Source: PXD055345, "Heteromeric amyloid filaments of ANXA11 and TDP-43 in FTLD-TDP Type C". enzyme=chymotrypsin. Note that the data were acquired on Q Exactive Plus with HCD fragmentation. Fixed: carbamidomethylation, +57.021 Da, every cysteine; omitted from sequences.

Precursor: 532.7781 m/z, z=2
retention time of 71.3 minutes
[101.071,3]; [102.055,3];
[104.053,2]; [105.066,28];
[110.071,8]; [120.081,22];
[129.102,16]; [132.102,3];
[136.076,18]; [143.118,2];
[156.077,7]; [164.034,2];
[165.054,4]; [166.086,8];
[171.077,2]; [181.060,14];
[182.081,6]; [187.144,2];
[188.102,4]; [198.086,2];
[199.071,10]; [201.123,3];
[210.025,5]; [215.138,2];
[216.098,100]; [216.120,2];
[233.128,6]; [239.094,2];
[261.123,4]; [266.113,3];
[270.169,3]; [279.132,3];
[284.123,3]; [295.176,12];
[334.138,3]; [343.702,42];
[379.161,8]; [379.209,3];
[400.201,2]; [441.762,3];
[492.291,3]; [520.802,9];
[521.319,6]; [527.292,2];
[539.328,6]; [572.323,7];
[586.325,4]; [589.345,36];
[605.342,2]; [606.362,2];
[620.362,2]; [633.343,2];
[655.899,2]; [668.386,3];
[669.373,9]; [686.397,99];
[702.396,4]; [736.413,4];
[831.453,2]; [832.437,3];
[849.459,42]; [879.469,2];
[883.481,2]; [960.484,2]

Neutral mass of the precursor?
Neutral mass = 2 × (m/z − 1.00728) = 1063.542 Da.

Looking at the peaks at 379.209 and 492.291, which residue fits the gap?
Gap of 113.082 observed, consistent with residue mass 113.084 for leucine or isoleucine (L/I).

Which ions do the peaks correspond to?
[(166.09, "y1 +F"), (379.21, "y3 +GR"), (492.29, "y4 +L"), (589.35, "y5 +P"), (295.18, "y5²⁺"), (686.40, "y6 +P"), (343.70, "y6²⁺"), (849.46, "y7 +Y"), (216.10, "b2 +SQ"), (379.16, "b3 +Y"), (572.32, "y5-NH3"), (669.37, "y6-NH3"), (832.44, "y7-NH3"), (960.48, "y8-NH3"), (198.09, "b2-H2O"), (199.07, "b2-NH3"), (188.10, "a2"), (233.13, "internal-YP-CO"), (261.12, "internal-YP"), (521.32, "internal-PPLGR"), (101.07, "imm Q"), (120.08, "imm F"), (136.08, "imm Y")]

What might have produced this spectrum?
SQYPPLGRF, 99%

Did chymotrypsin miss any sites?
It contains 1, located after L6.

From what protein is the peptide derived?
Elongation factor 1-alpha 2 (EEF1A2, Q05639), residues 416 to 424.

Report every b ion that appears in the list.
b2 and b3.

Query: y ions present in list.
y1, y3, y4, y5, y6 and y7.